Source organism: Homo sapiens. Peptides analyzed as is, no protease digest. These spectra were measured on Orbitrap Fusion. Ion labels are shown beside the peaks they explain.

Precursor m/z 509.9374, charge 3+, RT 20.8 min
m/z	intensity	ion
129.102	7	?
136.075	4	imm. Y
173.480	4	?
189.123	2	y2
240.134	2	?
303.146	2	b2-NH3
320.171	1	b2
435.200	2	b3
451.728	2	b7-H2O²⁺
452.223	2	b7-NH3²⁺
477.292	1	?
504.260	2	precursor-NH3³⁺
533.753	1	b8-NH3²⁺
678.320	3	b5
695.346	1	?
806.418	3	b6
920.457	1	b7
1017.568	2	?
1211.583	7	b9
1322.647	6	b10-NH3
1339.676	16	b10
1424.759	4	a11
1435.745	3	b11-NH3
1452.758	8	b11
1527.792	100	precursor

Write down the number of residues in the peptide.
12 residues in total.

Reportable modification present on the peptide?
No modification to report.

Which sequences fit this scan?
YRDKDKNYQKIG (very high, 99%)

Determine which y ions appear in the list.
y2.

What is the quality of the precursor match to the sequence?
The m/z calculates to 509.9353, so the error is +4.1 ppm.

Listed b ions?
b2, b3, b5, b6, b7, b9, b10 and b11.